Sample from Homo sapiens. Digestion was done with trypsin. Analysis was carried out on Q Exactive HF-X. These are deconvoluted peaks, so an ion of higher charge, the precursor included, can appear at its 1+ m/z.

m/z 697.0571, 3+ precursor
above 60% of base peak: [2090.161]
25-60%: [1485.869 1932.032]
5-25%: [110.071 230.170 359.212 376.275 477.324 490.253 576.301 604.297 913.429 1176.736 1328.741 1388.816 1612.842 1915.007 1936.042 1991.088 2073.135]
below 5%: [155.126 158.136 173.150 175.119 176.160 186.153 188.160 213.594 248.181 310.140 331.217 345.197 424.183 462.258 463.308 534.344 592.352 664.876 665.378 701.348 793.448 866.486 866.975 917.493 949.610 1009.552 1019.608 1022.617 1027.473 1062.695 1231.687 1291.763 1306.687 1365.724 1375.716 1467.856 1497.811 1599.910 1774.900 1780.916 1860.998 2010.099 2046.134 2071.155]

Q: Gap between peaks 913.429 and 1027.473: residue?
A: The match is asparagine (N): gap 114.044, residue mass 114.043.

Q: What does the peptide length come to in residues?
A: 12 residues in total.

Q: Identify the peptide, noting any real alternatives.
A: (tmt)-EMNPPDNIK(tmt)DTK(tmt)
Probability correct: 99%

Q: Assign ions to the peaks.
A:
* 376.275 = y1
* 477.324 = y2
* 592.352 = y3
* 949.610 = y4
* 1062.695 = y5
* 1176.736 = y6
* 1291.763 = y7
* 1388.816 = y8
* 1485.869 = y9
* 1599.910 = y10
* 359.212 = b1
* 490.253 = b2
* 604.297 = b3
* 701.348 = b4
* 913.429 = b6
* 1027.473 = b7
* 1497.811 = b9
* 1612.842 = b10
* 1467.856 = y9-H2O
* 331.217 = a1
* 462.258 = a2
* 576.301 = a3
* 310.140 = int PPD
* 424.183 = int NPPD
* 230.170 = cleaved tag

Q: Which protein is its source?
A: Interleukin-18 (IL18, Q14116), residues 121 to 132.

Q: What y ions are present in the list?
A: y1, y2, y3, y4, y5, y6, y7, y8, y9 and y10.